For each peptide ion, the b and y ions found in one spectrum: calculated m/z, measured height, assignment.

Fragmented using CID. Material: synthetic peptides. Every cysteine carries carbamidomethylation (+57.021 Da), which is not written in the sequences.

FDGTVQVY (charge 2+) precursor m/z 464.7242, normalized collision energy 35
781.373,29 y7
747.367,59 b7
666.346,100 y6
648.299,13 b6
520.240,3 b5
421.172,17 b4
409.208,2 y3
281.150,1 y2
263.103,64 b2
182.081,67 y1

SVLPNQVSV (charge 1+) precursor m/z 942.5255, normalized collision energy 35
825.446,13 b8
756.425,44 y7
738.414,50 b7
643.341,100 y6
639.346,9 b6

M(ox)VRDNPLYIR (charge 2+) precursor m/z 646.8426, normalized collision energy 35
1118.566,20 b9
1005.482,20 b8
890.473,20 y7
842.419,20 b7
775.446,100 y6
661.403,20 y5
632.282,20 b5
518.239,80 b4